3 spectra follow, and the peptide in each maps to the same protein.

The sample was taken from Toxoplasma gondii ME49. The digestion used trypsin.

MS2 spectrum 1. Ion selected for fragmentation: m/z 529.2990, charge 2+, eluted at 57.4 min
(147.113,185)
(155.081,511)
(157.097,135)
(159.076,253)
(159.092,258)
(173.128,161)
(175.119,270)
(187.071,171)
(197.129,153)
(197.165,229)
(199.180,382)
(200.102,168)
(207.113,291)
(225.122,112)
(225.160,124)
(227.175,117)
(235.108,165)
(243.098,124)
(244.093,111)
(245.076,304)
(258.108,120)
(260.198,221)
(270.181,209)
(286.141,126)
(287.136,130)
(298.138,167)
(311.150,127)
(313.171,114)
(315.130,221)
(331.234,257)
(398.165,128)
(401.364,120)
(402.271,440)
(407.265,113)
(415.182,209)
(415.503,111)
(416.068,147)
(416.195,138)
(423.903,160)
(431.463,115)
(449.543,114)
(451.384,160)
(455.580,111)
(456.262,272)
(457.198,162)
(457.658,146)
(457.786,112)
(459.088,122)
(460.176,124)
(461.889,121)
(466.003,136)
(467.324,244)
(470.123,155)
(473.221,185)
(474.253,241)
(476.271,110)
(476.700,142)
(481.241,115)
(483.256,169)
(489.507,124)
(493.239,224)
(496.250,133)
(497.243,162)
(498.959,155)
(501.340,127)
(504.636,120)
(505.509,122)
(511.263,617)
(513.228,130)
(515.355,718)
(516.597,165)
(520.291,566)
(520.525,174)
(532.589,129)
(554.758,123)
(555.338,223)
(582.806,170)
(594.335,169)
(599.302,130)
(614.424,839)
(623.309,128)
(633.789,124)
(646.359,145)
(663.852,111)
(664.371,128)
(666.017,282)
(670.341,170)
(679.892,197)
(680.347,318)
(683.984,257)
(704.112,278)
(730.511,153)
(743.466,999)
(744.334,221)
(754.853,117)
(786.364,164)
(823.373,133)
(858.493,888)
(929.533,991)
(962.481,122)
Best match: GAADEVLAALK
Match confidence: firm, 99%
Could also be: n/a
Matched peaks:
| m/z | ion |
|---|---|
| 147.113 | y1+ |
| 200.102 | b3+ |
| 258.108 | AAD internal |
| 260.198 | y2+ |
| 287.136 | a4+ |
| 315.130 | b4+ |
| 331.234 | y3+ |
| 402.271 | y4+ |
| 415.182 | ADEV internal |
| 456.262 | y9-H2O++ |
| 515.355 | y5+ |
| 520.291 | prec-H2O++ |
| 614.424 | y6+ |
| 743.466 | y7+ |
| 858.493 | y8+ |
| 929.533 | y9+ |

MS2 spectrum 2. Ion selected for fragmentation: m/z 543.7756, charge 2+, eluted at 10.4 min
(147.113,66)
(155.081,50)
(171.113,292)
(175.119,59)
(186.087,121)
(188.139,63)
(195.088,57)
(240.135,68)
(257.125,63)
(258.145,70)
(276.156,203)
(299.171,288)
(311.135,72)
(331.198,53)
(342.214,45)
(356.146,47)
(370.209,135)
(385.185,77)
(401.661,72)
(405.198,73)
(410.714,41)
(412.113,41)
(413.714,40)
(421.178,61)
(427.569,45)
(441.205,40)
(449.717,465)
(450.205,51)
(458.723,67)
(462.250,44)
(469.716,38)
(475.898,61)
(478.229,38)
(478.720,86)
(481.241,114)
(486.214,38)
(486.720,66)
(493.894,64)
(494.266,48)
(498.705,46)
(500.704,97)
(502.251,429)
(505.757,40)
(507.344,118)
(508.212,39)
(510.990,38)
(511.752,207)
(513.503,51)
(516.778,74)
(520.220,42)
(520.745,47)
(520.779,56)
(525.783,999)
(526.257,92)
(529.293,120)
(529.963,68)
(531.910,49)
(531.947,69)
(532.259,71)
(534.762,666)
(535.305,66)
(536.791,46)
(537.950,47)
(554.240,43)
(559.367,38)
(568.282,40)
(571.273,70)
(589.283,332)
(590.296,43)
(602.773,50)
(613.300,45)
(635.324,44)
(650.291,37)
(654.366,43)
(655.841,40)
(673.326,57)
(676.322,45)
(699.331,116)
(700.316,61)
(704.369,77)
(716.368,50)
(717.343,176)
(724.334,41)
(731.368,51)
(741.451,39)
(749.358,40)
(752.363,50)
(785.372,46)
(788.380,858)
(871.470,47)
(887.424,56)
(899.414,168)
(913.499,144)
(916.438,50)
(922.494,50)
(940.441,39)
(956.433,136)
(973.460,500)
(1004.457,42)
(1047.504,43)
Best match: LGQAQSPEEK
Match confidence: firm, 99%
Could also be: n/a
Matched peaks:
| m/z | ion |
|---|---|
| 147.113 | y1+ |
| 171.113 | b2+ |
| 186.087 | GQ internal |
| 257.125 | GQA internal |
| 258.145 | y2-H2O+ |
| 276.156 | y2+ |
| 299.171 | b3+ |
| 342.214 | a4+ |
| 356.146 | PEE internal |
| 370.209 | b4+ |
| 385.185 | GQAQ internal |
| 405.198 | y3+ |
| 449.717 | y8-H2O++ |
| 450.205 | y8-NH3++ |
| 458.723 | y8++ |
| 478.229 | y9-H2O++ |
| 478.720 | y9-NH3++ |
| 481.241 | b5-NH3+ |
| 502.251 | y4+ |
| 571.273 | y5-H2O+ |
| 589.283 | y5+ |
| 699.331 | y6-H2O+ |
| 700.316 | y6-NH3+ |
| 717.343 | y6+ |
| 788.380 | y7+ |
| 899.414 | y8-NH3+ |
| 916.438 | y8+ |
| 940.441 | b9+ |
| 956.433 | y9-NH3+ |
| 973.460 | y9+ |

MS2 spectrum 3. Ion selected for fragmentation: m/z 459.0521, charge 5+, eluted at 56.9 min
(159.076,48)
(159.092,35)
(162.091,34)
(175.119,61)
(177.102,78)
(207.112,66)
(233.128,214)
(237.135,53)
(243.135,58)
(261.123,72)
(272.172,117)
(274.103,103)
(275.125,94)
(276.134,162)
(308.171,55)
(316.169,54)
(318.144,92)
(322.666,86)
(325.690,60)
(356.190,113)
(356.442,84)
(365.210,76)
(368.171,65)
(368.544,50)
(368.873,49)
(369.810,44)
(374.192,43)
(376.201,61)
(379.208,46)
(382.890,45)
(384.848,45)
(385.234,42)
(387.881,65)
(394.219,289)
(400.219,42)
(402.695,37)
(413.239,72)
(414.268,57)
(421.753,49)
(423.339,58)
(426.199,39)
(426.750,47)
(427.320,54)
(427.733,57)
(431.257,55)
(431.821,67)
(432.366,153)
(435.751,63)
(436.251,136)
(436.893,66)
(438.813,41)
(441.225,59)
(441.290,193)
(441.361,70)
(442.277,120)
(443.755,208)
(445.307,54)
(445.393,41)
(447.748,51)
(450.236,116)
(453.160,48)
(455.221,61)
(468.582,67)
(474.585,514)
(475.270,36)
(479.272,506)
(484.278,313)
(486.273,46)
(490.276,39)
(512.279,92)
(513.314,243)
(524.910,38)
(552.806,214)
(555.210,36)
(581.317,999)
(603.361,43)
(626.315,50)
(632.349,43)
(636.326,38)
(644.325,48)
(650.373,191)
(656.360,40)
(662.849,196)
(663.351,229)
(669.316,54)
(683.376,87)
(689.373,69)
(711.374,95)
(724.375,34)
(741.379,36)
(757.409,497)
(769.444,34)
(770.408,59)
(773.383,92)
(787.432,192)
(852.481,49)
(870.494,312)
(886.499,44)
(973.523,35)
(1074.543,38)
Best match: TGDLKELLPYGFAVHHAGLPR
Match confidence: firm, 99%
Could also be: n/a
Matched peaks:
| m/z | ion |
|---|---|
| 159.076 | b2+ |
| 175.119 | y1+ |
| 233.128 | PY-CO internal |
| 237.135 | VH internal |
| 243.135 | EL internal |
| 261.123 | PY internal |
| 272.172 | y2+ |
| 274.103 | b3+ |
| 275.125 | HH internal |
| 276.134 | GFA internal |
| 308.171 | AVH internal |
| 318.144 | PYG internal |
| 322.666 | b6++ |
| 325.690 | y6++ |
| 368.873 | y10+++ |
| 374.192 | VHH internal |
| 379.208 | b7++ |
| 387.881 | y11+++ |
| 394.219 | y7++ |
| 435.751 | b8++ |
| 442.277 | y4+ |
| 443.755 | y8++ |
| 474.585 | y13+++ |
| 475.270 | b9-H2O++ |
| 479.272 | y9++ |
| 484.278 | b9++ |
| 512.279 | y14+++ |
| 513.314 | y5+ |
| 552.806 | y10++ |
| 581.317 | y11++ |
| 626.315 | b6-H2O+ |
| 636.326 | b18+++ |
| 644.325 | b6+ |
| 650.373 | y6+ |
| 662.849 | y12++ |
| 663.351 | y12++ M+1 |
| 711.374 | y13++ |
| 757.409 | b7+ |
| 770.408 | y7-NH3+ |
| 787.432 | y7+ |
| 852.481 | b8-H2O+ |
| 870.494 | b8+ |
| 886.499 | y8+ |

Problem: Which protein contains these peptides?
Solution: Activating signal cointegrator 1 complex subunit 3 family 1 ASCC3L1, putative (TGME49_223390, S8G5E6).